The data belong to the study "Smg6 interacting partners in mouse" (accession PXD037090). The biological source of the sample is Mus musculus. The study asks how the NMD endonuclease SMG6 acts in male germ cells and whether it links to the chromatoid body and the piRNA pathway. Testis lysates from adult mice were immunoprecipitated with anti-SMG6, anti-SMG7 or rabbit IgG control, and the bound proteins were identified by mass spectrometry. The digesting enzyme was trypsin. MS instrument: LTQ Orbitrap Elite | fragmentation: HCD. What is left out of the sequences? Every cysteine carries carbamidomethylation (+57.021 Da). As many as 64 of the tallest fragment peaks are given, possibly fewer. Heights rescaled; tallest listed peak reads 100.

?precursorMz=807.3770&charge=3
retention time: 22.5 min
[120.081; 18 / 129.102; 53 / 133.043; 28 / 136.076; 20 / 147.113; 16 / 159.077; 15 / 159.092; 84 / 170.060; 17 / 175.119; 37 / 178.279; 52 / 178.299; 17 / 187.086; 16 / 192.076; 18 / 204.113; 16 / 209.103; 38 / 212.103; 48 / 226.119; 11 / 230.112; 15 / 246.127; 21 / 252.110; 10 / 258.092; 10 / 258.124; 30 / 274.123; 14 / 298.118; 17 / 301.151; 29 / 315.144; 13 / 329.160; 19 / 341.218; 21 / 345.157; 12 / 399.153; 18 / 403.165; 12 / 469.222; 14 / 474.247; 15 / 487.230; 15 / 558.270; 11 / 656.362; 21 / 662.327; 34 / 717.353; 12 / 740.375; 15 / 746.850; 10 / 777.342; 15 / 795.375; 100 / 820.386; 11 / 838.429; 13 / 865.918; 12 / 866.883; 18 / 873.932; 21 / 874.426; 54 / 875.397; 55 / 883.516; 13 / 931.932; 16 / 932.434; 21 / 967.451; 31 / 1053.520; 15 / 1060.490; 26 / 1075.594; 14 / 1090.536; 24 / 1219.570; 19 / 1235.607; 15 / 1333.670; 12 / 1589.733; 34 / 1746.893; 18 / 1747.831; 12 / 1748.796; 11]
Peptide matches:
* ASAAWALCPCIENAKDAGEMVR (prob. 99%)
PTMs: only the fixed ones
Calculated mass: 2419.1083 Da
Mass error: +0.4 ppm
Matched intensity: 55%
Bond coverage: 13 of 21
Protein match: Outer dynein arm-docking complex subunit 2 (Odad2, B2RY50)
Residues: 849-870
Precursor neutral mass: 2419.109 Da
Peak assignments:
m/z 175.119: y1
m/z 662.327: y6
m/z 777.342: y7
m/z 1090.536: y10
m/z 1219.570: y11
m/z 746.850: y13^2
m/z 1589.733: y14
m/z 795.375: y14^2
m/z 875.397: y15^2
m/z 931.932: y16^2
m/z 967.451: y17^2
m/z 1060.490: y18^2
m/z 159.077: b2
m/z 230.112: b3
m/z 301.151: b4
m/z 487.230: b5
m/z 558.270: b6
m/z 866.883: y15-NH3^2
m/z 212.103: b3-H2O
m/z 469.222: b5-H2O
m/z 246.127: internal LC-CO
m/z 258.092: internal CP
m/z 258.124: internal AW
m/z 274.123: internal LC
m/z 329.160: internal AAW
m/z 345.157: internal ALC
m/z 403.165: internal CIE
m/z 133.043: immonium C(cam)
m/z 159.092: immonium W
m/z 932.434: y16^2 13C